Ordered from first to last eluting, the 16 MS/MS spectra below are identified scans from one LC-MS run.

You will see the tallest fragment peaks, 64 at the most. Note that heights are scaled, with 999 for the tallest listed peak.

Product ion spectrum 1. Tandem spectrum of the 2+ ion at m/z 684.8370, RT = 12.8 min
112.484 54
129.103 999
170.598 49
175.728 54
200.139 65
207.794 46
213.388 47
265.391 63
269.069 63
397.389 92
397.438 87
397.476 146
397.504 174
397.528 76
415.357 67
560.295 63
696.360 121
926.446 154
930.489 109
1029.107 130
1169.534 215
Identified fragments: 696.360 = y5+, 926.446 = y7+ +TE, 1169.534 = y9+ +NE, 200.139 = b2+ +AK, 129.103 = y1-H2O+
Best hit: AKNETEYEKEK - high
Mods: none
Bond coverage: 3 of 10

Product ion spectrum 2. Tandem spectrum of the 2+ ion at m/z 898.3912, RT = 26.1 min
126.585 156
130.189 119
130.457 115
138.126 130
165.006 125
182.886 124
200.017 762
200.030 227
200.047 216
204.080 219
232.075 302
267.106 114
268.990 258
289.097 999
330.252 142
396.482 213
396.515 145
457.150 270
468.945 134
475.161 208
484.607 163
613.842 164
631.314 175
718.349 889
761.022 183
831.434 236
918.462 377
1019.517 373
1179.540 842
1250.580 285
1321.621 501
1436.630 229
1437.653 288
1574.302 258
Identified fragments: 631.314 = y6+, 718.349 = y7+ +S, 831.434 = y8+ +L, 918.462 = y9+ +S, 1019.517 = y10+ +T, 1179.540 = y11+ +C[Carbamidomethyl], 1250.580 = y12+ +A, 1321.621 = y13+ +A, 1436.630 = y14+ +D, 232.075 = b2+ +C[Carbamidomethyl]A, 289.097 = b3+ +G, 475.161 = b5+ +AD, 457.150 = b5-H2O+, 204.080 = a2+
Best hit: C[Carbamidomethyl]AGADAAC[Carbamidomethyl]TSLSGGNQQK - very high
Mods: carbamidomethylation on C1 and carbamidomethylation on C8
Bond coverage: 11 of 17

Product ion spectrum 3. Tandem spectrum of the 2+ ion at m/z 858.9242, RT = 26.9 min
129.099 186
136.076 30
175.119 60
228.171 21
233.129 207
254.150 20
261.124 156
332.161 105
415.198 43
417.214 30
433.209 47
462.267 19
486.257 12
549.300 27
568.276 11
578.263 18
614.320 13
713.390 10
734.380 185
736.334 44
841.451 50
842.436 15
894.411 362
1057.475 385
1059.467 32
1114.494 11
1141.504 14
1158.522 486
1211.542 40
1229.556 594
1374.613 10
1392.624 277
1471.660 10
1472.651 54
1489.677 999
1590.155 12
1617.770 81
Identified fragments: 175.119 = y1+ +R, 462.267 = y4+ +STV, 549.300 = y5+ +S, 734.380 = y7+ +GQ, 894.411 = y8+ +C[Carbamidomethyl], 1057.475 = y9+ +Y, 1158.522 = y10+ +T, 1229.556 = y11+ +A, 1392.624 = y12+ +Y, 1489.677 = y13+ +P, 1617.770 = y14+ +K, 228.171 = b2+ +VK, 1141.504 = y10-NH3+, 1211.542 = y11-H2O+, 1374.613 = y12-H2O+, 1471.660 = y13-H2O+, 1472.651 = y13-NH3+, 736.334 = y13-H2O++, 233.129 = int. PY-CO, 261.124 = int. PY, 332.161 = int. PYA, 433.209 = int. PYAT, 136.076 = immonium Y
Best hit: VKPYATYC[Carbamidomethyl]GQSSTVR - very high
Mods: carbamidomethylation on C8
Bond coverage: 11 of 14

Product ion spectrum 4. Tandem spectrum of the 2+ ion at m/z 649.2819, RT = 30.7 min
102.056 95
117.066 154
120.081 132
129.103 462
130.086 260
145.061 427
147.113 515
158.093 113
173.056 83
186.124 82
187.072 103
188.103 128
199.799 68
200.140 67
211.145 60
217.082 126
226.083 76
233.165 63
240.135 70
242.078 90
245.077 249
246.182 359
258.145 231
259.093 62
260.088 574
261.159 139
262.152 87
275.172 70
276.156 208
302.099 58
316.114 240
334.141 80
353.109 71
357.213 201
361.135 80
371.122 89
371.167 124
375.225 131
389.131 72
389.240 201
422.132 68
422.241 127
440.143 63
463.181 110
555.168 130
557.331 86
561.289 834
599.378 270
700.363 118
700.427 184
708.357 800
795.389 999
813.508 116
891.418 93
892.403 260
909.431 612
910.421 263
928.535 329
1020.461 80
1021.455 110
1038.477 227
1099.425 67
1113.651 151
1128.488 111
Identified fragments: 147.113 = y1+ +K, 246.182 = y2+ +V, 375.225 = y3+ +E, 561.289 = y5+ +GE, 708.357 = y6+ +F, 795.389 = y7+ +S, 909.431 = y8+ +N, 1038.477 = y9+ +E, 145.061 = b2+ +SG, 260.088 = b3+ +D, 389.131 = b4+ +E, 129.103 = y1-H2O+, 130.086 = y1-NH3+, 357.213 = y3-H2O+, 891.418 = y8-H2O+, 892.403 = y8-NH3+, 1020.461 = y9-H2O+, 1021.455 = y9-NH3+, 242.078 = b3-H2O+, 371.122 = b4-H2O+, 117.066 = a2+, 361.135 = a4+, 173.056 = int. GD, 187.072 = int. GE, 217.082 = int. DE-CO, 245.077 = int. DE, 259.093 = int. EE, 302.099 = int. GDE, 316.114 = int. GEE, 334.141 = int. FGE, 463.181 = int. FGEE, 102.056 = immonium E, 120.081 = immonium F
Best hit: SGDENSFGEEVK - very high
Mods: none
Bond coverage: 9 of 11

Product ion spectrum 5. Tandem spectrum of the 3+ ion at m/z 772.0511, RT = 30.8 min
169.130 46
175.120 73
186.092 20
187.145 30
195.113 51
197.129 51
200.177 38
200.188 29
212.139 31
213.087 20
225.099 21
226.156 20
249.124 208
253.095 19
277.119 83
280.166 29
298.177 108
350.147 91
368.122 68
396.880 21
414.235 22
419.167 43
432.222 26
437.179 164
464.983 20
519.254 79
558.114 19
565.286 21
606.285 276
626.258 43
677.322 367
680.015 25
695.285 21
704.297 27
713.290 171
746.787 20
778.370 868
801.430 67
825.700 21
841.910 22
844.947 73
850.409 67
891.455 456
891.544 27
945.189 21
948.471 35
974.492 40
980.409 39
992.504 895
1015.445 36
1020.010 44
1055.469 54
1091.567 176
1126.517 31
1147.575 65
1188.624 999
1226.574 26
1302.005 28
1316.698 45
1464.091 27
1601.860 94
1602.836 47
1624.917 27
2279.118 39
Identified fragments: 175.120 = y1+ +R, 432.222 = y4+ +GAE, 519.254 = y5+ +S, 606.285 = y6+ +S, 677.322 = y7+ +A, 778.370 = y8+ +T, 891.455 = y9+ +I, 992.504 = y10+ +T, 1091.567 = y11+ +V, 1188.624 = y12+ +P, 1601.860 = y16+, 801.430 = y16++, 844.947 = y17++ +S, 680.015 = y20+++ +PDH, 277.119 = b2+ +FE, 626.258 = b5+ +PDH, 713.290 = b6+ +S, 1126.517 = b10+, 974.492 = y10-H2O+, 695.285 = b6-H2O+, 980.409 = b9-H2O+, 249.124 = a2+, 197.129 = int. PV, 213.087 = int. PD, 225.099 = int. HS, 226.156 = int. KP, 253.095 = int. DH, 280.166 = int. PVT-H2O, 298.177 = int. PVT, 350.147 = int. PDH, 414.235 = int. PSTK, 437.179 = int. PDHS
Best hit: FEPDHSPSTKPVTITASSGAER - very high
Mods: none
Bond coverage: 13 of 21

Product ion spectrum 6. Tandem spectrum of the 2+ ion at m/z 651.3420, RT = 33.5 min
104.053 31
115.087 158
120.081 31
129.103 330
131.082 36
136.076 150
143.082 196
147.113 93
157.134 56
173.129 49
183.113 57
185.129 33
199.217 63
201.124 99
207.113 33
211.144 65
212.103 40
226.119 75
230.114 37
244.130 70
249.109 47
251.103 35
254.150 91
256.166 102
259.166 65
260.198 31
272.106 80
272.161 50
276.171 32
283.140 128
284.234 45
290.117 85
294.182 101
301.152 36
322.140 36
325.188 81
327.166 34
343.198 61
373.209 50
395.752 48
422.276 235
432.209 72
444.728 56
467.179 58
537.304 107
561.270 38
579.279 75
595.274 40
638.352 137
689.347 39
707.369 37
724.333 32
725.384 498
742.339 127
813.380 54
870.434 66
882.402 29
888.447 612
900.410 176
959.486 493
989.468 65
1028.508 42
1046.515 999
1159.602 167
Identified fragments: 147.113 = y1+ +K, 294.182 = y2+ +F, 422.276 = y3+ +K, 537.304 = y4+ +D, 638.352 = y5+ +T, 725.384 = y6+ +S, 888.447 = y7+ +Y, 444.728 = y7++, 959.486 = y8+ +A, 1046.515 = y9+ +S, 1159.602 = y10+ +L, 143.082 = b2+ +AA, 256.166 = b3+ +L, 343.198 = b4+ +S, 129.103 = y1-H2O+, 276.171 = y2-H2O+, 707.369 = y6-H2O+, 870.434 = y7-H2O+, 1028.508 = y9-H2O+, 325.188 = b4-H2O+, 115.087 = a2+, 157.134 = int. AL-CO, 173.129 = int. LS-CO, 183.113 = int. LS-H2O, 185.129 = int. AL, 201.124 = int. LS, 244.130 = int. DK, 251.103 = int. YS, 254.150 = int. ALS-H2O, 272.161 = int. ALS, 322.140 = int. SAY, 432.209 = int. STDK, 467.179 = int. YSTD, 120.081 = immonium F, 136.076 = immonium Y
Best hit: AALSAYSTDKFK - very high
Mods: none
Bond coverage: 10 of 11

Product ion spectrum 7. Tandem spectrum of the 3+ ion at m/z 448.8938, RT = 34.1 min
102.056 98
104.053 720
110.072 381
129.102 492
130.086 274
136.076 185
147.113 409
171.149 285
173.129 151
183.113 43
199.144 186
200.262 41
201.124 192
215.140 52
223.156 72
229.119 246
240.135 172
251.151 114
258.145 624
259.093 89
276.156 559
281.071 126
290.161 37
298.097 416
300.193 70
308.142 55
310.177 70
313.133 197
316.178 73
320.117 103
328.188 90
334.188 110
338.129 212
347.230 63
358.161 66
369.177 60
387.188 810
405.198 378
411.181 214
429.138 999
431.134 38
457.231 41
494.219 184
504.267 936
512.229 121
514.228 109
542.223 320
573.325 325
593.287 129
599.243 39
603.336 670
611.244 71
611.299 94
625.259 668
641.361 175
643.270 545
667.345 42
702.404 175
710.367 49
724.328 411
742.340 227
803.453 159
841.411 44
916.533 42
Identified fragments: 147.113 = y1+ +K, 276.156 = y2+ +E, 405.198 = y3+ +E, 504.267 = y4+ +V, 603.336 = y5+ +V, 702.404 = y6+ +V, 803.453 = y7+ +T, 916.533 = y8+ +I, 429.138 = b3+ +MC[Carbamidomethyl]H, 542.223 = b4+ +I, 643.270 = b5+ +T, 742.340 = b6+ +V, 841.411 = b7+ +V, 129.102 = y1-H2O+, 130.086 = y1-NH3+, 258.145 = y2-H2O+, 387.188 = y3-H2O+, 625.259 = b5-H2O+, 313.133 = b5-H2O++, 724.328 = b6-H2O+, 514.228 = a4+, 171.149 = int. VV-CO, 173.129 = int. TV-CO, 183.113 = int. TV-H2O, 199.144 = int. VV, 201.124 = int. TV, 215.140 = int. IT, 223.156 = int. HI-CO, 229.119 = int. VE, 251.151 = int. HI, 259.093 = int. EE, 298.097 = int. C[Carbamidomethyl]H, 300.193 = int. TVV, 310.177 = int. VVE-H2O, 328.188 = int. VVE, 358.161 = int. VEE, 411.181 = int. C[Carbamidomethyl]HI, 457.231 = int. VVEE, 512.229 = int. C[Carbamidomethyl]HIT, 102.056 = immonium E, 104.053 = immonium M, 110.072 = immonium H
Best hit: MC[Carbamidomethyl]HITVVVEEK - very high
Mods: carbamidomethylation on C2
Bond coverage: 8 of 10

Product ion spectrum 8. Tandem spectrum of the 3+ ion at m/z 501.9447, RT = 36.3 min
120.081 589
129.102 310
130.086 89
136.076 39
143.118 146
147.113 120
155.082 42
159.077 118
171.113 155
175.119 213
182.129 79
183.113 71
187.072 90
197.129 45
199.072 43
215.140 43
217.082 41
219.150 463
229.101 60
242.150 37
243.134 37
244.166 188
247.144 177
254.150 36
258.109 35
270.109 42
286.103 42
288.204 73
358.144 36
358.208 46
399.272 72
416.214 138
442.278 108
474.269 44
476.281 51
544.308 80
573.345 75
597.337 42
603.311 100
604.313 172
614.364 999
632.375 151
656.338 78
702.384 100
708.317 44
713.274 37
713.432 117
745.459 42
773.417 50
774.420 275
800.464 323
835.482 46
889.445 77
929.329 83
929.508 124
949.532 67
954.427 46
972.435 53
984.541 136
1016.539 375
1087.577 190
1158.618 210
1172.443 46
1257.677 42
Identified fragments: 175.119 = y1+ +R, 614.364 = y5+, 713.432 = y6+ +V, 800.464 = y7+ +S, 929.508 = y8+ +E, 1016.539 = y9+ +S, 1087.577 = y10+ +A, 1158.618 = y11+ +A, 1257.677 = y12+ +V, 247.144 = b2+ +FV, 597.337 = y5-NH3+, 219.150 = a2+, 143.118 = int. VA-CO, 159.077 = int. AS, 171.113 = int. VA, 197.129 = int. VP, 199.072 = int. SE-H2O, 217.082 = int. SE, 242.150 = int. VAA, 120.081 = immonium F
Best hit: FVVAASESVPVKDR - very high
Mods: none
Bond coverage: 9 of 13

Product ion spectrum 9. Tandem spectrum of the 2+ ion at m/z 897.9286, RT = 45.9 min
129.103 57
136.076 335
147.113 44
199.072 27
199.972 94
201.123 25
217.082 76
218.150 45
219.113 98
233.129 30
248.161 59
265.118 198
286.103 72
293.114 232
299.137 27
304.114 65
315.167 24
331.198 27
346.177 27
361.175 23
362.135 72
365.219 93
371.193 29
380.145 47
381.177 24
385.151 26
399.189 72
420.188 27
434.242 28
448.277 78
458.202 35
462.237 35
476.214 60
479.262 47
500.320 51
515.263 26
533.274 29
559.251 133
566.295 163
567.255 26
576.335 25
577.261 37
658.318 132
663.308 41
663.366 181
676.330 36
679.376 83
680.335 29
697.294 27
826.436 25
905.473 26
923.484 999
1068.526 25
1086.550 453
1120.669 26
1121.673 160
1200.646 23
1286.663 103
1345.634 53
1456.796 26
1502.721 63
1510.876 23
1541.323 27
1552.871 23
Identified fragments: 147.113 = y1+ +K, 248.161 = y2+ +T, 448.277 = y4+ +TV, 576.335 = y5+ +Q, 663.366 = y6+ +S, 826.436 = y7+ +Y, 923.484 = y8+ +P, 1086.550 = y9+ +Y, 1286.663 = y11+ +SL, 293.114 = b2+ +YE, 380.145 = b3+ +S, 129.103 = y1-H2O+, 905.473 = y8-H2O+, 362.135 = b3-H2O+, 265.118 = a2+, 199.072 = int. ES-H2O, 201.123 = int. SL, 217.082 = int. ES, 286.103 = int. SES-H2O, 304.114 = int. SES, 476.214 = int. PYSQ, 577.261 = int. PYSQT, 676.330 = int. PYSQTV, 136.076 = immonium Y
Best hit: YESESLYPYSQTVTK - very high
Mods: none
Bond coverage: 11 of 14

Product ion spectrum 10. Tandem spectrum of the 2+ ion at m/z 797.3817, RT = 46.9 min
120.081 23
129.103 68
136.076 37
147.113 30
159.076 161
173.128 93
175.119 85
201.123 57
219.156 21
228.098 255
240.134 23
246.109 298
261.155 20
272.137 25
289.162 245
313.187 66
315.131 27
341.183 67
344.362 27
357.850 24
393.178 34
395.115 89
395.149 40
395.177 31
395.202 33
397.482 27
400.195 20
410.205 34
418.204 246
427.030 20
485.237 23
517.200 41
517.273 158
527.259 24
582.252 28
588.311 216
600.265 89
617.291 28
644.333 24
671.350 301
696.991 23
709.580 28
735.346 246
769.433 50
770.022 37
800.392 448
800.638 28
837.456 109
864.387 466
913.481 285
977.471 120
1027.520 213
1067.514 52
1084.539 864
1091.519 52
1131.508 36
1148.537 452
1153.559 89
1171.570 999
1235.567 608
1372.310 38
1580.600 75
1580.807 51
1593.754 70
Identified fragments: 175.119 = y1+ +R, 289.162 = y2+ +N, 418.204 = y3+ +E, 517.273 = y4+ +V, 588.311 = y5+ +A, 735.346 = y6+ +M[Oxidation], 864.387 = y7+ +E, 977.471 = y8+ +I, 1091.519 = y9+ +N, 1148.537 = y10+ +G, 1235.567 = y11+ +S, 159.076 = b2+ +TG, 246.109 = b3+ +S, 617.291 = b7+, 272.137 = y2-NH3+, 400.195 = y3-H2O+, 671.350 = y6-CH4SO+, 800.392 = y7-CH4SO+, 1027.520 = y9-CH4SO+, 1084.539 = y10-CH4SO+, 1131.508 = y10-NH3+, 1171.570 = y11-CH4SO+, 228.098 = b3-H2O+, 341.183 = b4-H2O+, 485.237 = b6-H2O+, 600.265 = b7-NH3+, 1593.754 = p+, 173.128 = int. SL-CO, 201.123 = int. SL
Best hit: TGSLSGNIEM[Oxidation]AVENR - very high
Mods: oxidation on M10
Bond coverage: 13 of 14

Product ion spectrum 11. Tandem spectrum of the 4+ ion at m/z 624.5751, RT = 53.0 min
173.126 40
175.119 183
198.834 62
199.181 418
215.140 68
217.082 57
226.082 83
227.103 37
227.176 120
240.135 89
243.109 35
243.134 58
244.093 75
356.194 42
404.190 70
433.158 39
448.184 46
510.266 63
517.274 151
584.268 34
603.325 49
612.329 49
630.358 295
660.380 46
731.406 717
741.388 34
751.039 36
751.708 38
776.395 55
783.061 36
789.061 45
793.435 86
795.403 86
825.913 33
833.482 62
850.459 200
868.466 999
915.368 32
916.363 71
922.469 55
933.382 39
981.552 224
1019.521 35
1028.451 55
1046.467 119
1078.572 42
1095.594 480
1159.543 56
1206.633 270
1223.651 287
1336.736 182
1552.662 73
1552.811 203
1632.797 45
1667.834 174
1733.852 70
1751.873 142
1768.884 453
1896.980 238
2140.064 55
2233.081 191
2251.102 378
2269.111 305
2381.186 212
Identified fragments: 175.119 = y1+ +R, 404.190 = y3+ +ND, 517.274 = y4+ +L, 630.358 = y5+ +L, 731.406 = y6+ +T, 868.466 = y7+ +H, 981.552 = y8+ +L, 1095.594 = y9+ +N, 1223.651 = y10+ +Q, 612.329 = y10++, 1336.736 = y11+ +I, 1552.811 = y13+ +SE, 1667.834 = y14+ +D, 1768.884 = y15+ +T, 1896.980 = y16+ +K, 2140.064 = y18+ +NE, 2269.111 = y19+ +E, 227.176 = b2+ +IL, 1159.543 = b10+, 850.459 = y7-H2O+, 1078.572 = y9-NH3+, 1206.633 = y10-NH3+, 603.325 = y10-H2O++, 825.913 = y14-NH3++, 1751.873 = y15-NH3+, 2251.102 = y19-H2O+, 199.181 = a2+, 215.140 = int. TL, 217.082 = int. TD, 226.082 = int. EN-H2O, 243.109 = int. QN, 243.134 = int. LE, 244.093 = int. EN, 356.194 = int. IQN, 433.158 = int. TDSE
Best hit: ILENEKTDSEIQNLHTLLNDR - very high
Mods: none
Bond coverage: 16 of 20

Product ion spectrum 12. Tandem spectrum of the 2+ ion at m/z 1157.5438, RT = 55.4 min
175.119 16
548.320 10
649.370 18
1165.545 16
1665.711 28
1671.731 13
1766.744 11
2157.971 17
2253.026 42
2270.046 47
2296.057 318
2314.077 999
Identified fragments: 175.119 = y1+ +R, 548.320 = y4+ +PYI, 649.370 = y5+ +T, 1671.731 = y15+, 2157.971 = y19+, 1165.545 = b10+, 1665.711 = b15+, 1766.744 = b16+ +T, 2314.077 = p+
Best hit: RPLFEFSGAC[Carbamidomethyl]PGC[Carbamidomethyl]GETPYIR - high
Mods: carbamidomethylation on C10 and carbamidomethylation on C13
Bond coverage: 6 of 19

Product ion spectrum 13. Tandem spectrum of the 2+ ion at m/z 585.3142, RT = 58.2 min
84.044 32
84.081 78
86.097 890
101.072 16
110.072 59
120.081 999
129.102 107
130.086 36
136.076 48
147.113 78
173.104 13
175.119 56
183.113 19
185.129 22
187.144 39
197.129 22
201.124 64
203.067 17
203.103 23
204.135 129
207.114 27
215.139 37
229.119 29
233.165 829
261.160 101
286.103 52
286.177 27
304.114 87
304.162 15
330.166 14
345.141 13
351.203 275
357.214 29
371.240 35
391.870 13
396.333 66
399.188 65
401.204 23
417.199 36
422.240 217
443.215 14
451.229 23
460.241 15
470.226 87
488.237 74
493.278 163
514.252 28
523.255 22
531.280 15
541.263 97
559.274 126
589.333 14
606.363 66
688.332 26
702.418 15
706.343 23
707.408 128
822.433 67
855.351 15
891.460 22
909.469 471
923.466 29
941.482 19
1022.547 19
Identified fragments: 147.113 = y1+ +K, 204.135 = y2+ +G, 351.203 = y3+ +F, 422.240 = y4+ +A, 493.278 = y5+ +A, 606.363 = y6+ +L, 707.408 = y7+ +T, 822.433 = y8+ +D, 909.469 = y9+ +S, 1022.547 = y10+ +I, 261.160 = b2+ +FI, 129.102 = y1-H2O+, 130.086 = y1-NH3+, 589.333 = y6-NH3+, 891.460 = y9-H2O+, 233.165 = a2+, 183.113 = int. IS-H2O, 185.129 = int. LA, 187.144 = int. TL-CO, 197.129 = int. TL-H2O, 201.124 = int. IS, 203.067 = int. SD, 215.139 = int. TL, 286.103 = int. SDT-H2O, 286.177 = int. TLA, 304.114 = int. SDT, 330.166 = int. DTL, 357.214 = int. TLAA, 401.204 = int. DTLA, 417.199 = int. ISDT, 84.081 = immonium K-NH3, 86.097 = immonium L/I, 120.081 = immonium F
Best hit: FISDTLAAFGK - very high
Mods: none
Bond coverage: 10 of 10

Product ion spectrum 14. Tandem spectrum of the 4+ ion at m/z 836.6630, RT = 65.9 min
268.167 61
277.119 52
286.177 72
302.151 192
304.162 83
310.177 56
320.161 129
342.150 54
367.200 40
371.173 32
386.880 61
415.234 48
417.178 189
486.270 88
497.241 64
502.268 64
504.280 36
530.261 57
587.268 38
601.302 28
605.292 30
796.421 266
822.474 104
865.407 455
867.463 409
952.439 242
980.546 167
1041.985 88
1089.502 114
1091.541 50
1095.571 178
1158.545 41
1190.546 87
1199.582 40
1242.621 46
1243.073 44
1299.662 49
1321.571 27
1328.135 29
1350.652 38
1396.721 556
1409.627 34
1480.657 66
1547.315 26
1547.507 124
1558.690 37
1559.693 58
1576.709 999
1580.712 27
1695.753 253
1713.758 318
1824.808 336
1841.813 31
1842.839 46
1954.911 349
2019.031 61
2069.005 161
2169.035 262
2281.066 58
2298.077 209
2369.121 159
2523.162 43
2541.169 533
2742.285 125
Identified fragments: 304.162 = y2+ +ER, 605.292 = y5+ +TAE, 865.407 = y7+ +PY, 952.439 = y8+ +S, 1089.502 = y9+ +H, 1190.546 = y10+ +T, 1321.571 = y11+ +M, 1576.709 = y14+ +PAS, 1713.758 = y15+ +H, 1841.813 = y16+ +Q, 1954.911 = y17+ +I, 2169.035 = y19+ +TL, 2298.077 = y20+ +E, 2369.121 = y21+ +A, 2541.169 = y23+ +GD, 320.161 = b3+ +FAT, 504.280 = b5+ +LA, 1558.690 = y14-H2O+, 1559.693 = y14-NH3+, 1695.753 = y15-H2O+, 1824.808 = y16-NH3+, 2281.066 = y20-NH3+, 2523.162 = y23-H2O+, 302.151 = b3-H2O+, 415.234 = b4-H2O+, 486.270 = b5-H2O+, 268.167 = int. ATL-H2O, 286.177 = int. ATL
Best hit: FATLAVSLGDAETLIQHPASMTHSPYTAEER - very high
Mods: none
Bond coverage: 17 of 30

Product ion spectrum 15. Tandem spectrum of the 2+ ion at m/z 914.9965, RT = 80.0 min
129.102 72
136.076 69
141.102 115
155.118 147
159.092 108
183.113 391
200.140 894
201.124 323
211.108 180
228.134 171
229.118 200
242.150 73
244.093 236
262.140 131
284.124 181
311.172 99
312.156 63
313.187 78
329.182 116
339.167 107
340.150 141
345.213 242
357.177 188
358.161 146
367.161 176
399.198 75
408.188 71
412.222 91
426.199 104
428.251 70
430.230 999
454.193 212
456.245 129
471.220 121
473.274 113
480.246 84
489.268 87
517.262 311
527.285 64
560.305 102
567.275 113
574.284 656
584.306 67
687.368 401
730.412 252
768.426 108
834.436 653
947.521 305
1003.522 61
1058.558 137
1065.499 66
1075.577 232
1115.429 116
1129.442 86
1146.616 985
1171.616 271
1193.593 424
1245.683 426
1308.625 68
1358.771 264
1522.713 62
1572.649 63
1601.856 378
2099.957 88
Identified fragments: 262.140 = y2+ +DK, 430.230 = y4+ +PA, 517.262 = y5+ +S, 574.284 = y6+ +G, 687.368 = y7+ +L, 834.436 = y8+ +F, 947.521 = y9+ +I, 1075.577 = y10+ +Q, 1146.616 = y11+ +A, 1245.683 = y12+ +V, 1358.771 = y13+ +L, 1601.856 = y16+ +DGA, 228.134 = b2+ +NI, 471.220 = b5+ +DGA, 584.306 = b6+ +L, 129.102 = y1-H2O+, 412.222 = y4-H2O+, 1058.558 = y10-NH3+, 211.108 = b2-NH3+, 454.193 = b5-NH3+, 567.275 = b6-NH3+, 200.140 = a2+, 201.124 = int. ID-CO, 229.118 = int. ID, 242.150 = int. QI, 244.093 = int. DGA, 284.124 = int. PAD, 313.187 = int. AQI, 357.177 = int. IDGA
Best hit: NIDGALVAQIFLGSPADK - very high
Mods: none
Bond coverage: 12 of 17

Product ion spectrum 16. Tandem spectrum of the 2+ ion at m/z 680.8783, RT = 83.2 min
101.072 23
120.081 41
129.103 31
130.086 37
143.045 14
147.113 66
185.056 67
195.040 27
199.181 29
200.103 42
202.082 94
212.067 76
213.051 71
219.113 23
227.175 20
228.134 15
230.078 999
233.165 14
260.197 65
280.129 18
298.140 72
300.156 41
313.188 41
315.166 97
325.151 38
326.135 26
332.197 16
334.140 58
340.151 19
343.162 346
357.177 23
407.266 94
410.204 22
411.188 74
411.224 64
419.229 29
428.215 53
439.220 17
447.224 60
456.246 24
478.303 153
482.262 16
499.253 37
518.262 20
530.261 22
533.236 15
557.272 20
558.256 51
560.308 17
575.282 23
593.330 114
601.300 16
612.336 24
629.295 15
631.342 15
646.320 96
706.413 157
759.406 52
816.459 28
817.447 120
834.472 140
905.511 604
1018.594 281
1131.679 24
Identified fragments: 147.113 = y1+ +K, 260.197 = y2+ +I, 407.266 = y3+ +F, 478.303 = y4+ +A, 593.330 = y5+ +D, 706.413 = y6+ +L, 834.472 = y7+ +Q, 905.511 = y8+ +A, 1018.594 = y9+ +L, 1131.679 = y10+ +L, 230.078 = b2+ +DN, 343.162 = b3+ +L, 456.246 = b4+ +L, 129.103 = y1-H2O+, 130.086 = y1-NH3+, 816.459 = y7-H2O+, 817.447 = y7-NH3+, 212.067 = b2-H2O+, 213.051 = b2-NH3+, 325.151 = b3-H2O+, 326.135 = b3-NH3+, 439.220 = b4-NH3+, 202.082 = a2+, 315.166 = a3+, 199.181 = int. LL-CO, 200.103 = int. AQ, 219.113 = int. AF, 227.175 = int. LL, 228.134 = int. NL, 300.156 = int. LDA, 313.188 = int. LAQ, 332.197 = int. AFI, 334.140 = int. DAF, 357.177 = int. QLD, 428.215 = int. AQLD, 447.224 = int. LDAF, 101.072 = immonium Q, 120.081 = immonium F
Best hit: DNLLAQLDAFIK - very high
Mods: none
Bond coverage: 10 of 11

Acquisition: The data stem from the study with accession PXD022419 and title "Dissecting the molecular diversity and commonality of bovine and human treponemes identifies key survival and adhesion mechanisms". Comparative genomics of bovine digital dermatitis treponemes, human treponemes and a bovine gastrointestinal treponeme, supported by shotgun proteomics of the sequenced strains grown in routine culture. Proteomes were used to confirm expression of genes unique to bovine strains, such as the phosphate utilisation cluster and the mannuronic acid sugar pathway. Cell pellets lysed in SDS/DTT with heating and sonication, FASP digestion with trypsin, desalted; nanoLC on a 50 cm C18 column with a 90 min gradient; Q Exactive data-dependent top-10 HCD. The sample: organism: Treponema phagedenis; material: cell pellet. The digestion used trypsin. Recorded on Q Exactive.